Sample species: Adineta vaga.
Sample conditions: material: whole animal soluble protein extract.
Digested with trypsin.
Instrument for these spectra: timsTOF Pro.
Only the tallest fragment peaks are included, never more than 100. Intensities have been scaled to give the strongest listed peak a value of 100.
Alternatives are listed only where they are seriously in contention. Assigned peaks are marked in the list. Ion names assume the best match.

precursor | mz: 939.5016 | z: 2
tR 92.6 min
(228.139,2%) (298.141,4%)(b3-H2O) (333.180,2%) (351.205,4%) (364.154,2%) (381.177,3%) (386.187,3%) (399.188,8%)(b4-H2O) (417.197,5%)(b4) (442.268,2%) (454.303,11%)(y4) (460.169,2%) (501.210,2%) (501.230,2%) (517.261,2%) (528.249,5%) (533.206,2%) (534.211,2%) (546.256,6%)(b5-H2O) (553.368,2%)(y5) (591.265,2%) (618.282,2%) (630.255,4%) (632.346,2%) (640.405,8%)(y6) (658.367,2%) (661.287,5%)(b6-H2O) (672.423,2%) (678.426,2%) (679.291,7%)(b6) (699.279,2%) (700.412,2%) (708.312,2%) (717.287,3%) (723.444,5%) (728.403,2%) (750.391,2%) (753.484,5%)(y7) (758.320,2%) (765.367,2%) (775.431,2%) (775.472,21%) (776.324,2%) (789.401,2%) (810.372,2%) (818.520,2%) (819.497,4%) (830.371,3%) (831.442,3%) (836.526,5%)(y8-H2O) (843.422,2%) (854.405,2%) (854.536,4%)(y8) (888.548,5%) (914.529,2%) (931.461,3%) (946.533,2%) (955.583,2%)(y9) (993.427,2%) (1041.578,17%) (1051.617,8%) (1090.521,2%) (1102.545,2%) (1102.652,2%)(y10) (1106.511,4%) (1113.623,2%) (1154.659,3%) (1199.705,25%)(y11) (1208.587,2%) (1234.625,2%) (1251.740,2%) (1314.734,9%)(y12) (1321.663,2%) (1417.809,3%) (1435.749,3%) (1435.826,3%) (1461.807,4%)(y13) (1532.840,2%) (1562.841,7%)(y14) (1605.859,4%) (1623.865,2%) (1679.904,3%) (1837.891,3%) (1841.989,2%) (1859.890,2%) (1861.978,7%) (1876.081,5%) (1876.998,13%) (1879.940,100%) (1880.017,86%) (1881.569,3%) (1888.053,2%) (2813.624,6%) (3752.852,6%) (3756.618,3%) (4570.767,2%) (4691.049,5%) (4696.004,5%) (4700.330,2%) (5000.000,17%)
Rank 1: ESVTFDPFTTLSVPLPK
Conf.: 99%
Also possible: nothing close
Elemental formula: C88H136N18O27
Cleavages seen: 11 of 16
Precursor neutral mass: 1876.989 Da